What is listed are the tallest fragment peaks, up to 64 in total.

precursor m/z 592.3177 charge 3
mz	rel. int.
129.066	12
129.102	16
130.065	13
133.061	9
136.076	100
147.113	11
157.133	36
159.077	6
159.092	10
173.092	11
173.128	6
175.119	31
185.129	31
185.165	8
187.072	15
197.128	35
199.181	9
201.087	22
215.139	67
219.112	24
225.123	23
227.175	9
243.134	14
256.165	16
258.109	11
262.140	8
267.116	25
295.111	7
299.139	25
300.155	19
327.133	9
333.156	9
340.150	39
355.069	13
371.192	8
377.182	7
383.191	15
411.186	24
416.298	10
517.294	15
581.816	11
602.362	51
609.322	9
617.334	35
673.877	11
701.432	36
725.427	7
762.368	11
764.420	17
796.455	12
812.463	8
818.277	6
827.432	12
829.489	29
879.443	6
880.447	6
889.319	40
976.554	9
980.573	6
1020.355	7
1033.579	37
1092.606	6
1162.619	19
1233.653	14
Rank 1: EIDALAEGFQVGELKR
Match confidence: firm, 99%
Chemical formula: C78H127N21O26
Backbone bonds with an ion: 11 of 15
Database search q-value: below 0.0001
Order taken from the database: E1-I2, D3-A4, G12-E13, L14-K15
Explained peaks:
- 215.139: a2
- 602.362: y5
- 340.150: b3-H2O
- 1033.579: y9
- 701.432: y6
- 157.133: internal AL-CO
- 617.334: y11²⁺
- 185.129: internal AL
- 175.119: y1
- 829.489: y7
- 411.186: b4-H2O
- 225.123: b2-H2O
- 201.087: internal AE
- 300.155: internal IDA
- 1162.619: y10
- 256.165: internal ALA
- 517.294: y9²⁺
- 187.072: internal DA
- 1233.653: y11
- 243.134: b2
- 258.109: internal AEG
- 581.816: y10²⁺
- 673.877: y12²⁺
- 173.092: internal AE-CO
- 416.298: y3
- 333.156: internal GFQ
- 976.554: y8
- 812.463: y7-NH3
- 371.192: internal DALA
- 159.077: internal DA-CO

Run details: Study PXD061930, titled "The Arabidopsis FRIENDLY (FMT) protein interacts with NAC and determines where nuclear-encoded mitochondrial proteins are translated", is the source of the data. The sample derives from Arabidopsis thaliana. Experimental condition: material: seedlings; time: 8 days growth, 6 h biotin labelling; medium: liquid medium; extract: streptavidin-purified biotinylated proteins, on-bead trypsin digest. The protease used was trypsin. The instrument in this experiment was Q Exactive Plus.